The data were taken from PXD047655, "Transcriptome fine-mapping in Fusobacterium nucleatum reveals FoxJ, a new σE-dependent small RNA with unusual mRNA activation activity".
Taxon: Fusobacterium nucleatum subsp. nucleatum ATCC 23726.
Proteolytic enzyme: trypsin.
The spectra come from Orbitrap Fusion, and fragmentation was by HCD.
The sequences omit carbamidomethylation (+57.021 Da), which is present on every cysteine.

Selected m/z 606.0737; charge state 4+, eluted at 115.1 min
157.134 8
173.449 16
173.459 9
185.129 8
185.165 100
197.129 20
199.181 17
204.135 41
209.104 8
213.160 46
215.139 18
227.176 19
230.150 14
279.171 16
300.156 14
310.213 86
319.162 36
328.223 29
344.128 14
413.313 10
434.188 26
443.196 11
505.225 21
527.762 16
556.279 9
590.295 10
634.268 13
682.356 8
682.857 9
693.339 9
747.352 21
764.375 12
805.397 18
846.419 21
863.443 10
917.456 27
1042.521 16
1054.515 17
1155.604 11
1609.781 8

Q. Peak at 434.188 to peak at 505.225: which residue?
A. The match is alanine (A): gap 71.037, residue mass 71.037.

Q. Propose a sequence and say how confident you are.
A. IVIADATKPMDVLHAVLEAN(+0.98)DGK (0.99)

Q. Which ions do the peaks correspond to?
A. int. IA-CO (157.13); int. IA (185.13); a2 (185.17); y2 (204.14); int. HA (209.10); b2 (213.16); int. TK (230.15); int. IAD (300.16); y3 (319.16); int. PMD (344.13); y4 (434.19); int. PMDV (443.20); y5 (505.23); y10²⁺ (527.76); int. PMDVL (556.28); y6 (634.27); int. PMDVLH (693.34); y7 (747.35); y15²⁺ (805.40); y8 (846.42); y9 (917.46); y10 (1054.52); b11 (1155.60); y15 (1609.78)

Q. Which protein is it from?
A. L-erythro-3,5-diaminohexanoate dehydrogenase N-terminal domain-containing protein (HMPREF0397_0995, D5RCR0), residues 240 to 262.

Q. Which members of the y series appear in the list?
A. y2, y3, y4, y5, y6, y7, y8, y9, y10 and y15.

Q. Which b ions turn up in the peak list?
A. b2 and b11.